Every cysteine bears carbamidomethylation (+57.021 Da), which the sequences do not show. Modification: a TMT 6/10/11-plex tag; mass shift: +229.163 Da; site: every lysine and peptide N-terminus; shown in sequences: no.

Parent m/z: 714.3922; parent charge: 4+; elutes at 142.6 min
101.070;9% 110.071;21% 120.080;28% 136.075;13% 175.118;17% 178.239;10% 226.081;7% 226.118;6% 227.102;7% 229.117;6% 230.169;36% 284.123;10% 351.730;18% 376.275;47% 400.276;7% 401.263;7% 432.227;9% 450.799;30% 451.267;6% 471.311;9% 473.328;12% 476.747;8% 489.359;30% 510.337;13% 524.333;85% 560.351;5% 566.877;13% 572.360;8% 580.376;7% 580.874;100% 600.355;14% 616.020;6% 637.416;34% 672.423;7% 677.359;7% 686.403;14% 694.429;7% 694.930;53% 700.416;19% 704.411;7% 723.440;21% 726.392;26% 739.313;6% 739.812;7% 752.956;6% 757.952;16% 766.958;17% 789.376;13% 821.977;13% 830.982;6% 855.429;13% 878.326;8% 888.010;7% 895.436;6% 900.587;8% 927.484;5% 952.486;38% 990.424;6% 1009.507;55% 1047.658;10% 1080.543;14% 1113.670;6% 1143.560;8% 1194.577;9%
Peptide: KDVVFLIDGSQNAGPEFQYIR
Conf.: very strong, 99%
Mods: only the fixed ones
Monoisotopic mass: 2853.5431 Da
Precursor error: -1.2 ppm
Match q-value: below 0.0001
Protein: Collagen type VI alpha 3 chain (COL6A3, A0ABI7X184)
Organism: Felis catus
Measured neutral mass: 2853.540 Da
Order taken from the database: K1-D2, F17-Q18, Y19-I20
Marked peaks: y1 +R at 175.12; y3 +YI at 451.27; y5 +FQ at 726.39; y6 +E at 855.43; y7 +P at 952.49; y7 2+ at 476.75; y8 +G at 1009.51; y9 +A at 1080.54; y10 +N at 1194.58; b2 2+ +KD at 351.73; b3 2+ +V at 401.26; b4 +V at 900.59; b4 2+ at 450.80; b5 +F at 1047.66; b5 2+ at 524.33; b6 2+ +L at 580.87; b7 2+ +I at 637.42; b8 2+ +D at 694.93; b9 2+ +G at 723.44; b10 2+ +S at 766.96; b11 2+ +Q at 830.98; b12 2+ +N at 888.01; b6-NH3 2+ at 572.36; b10-H2O 2+ at 757.95; b11-H2O 2+ at 821.98; AGP internal at 226.12; PE internal at 227.10; ID internal at 229.12; GPE internal at 284.12; immonium Q at 101.07; immonium F at 120.08; immonium Y at 136.08; whole tag at 230.17

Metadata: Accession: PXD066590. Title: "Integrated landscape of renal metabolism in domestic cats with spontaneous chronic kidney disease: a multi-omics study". The specimen is from Felis catus. Conditions of this sample: material: kidney cortex. Cleavage enzyme: trypsin. Instrument = Orbitrap Fusion Lumos.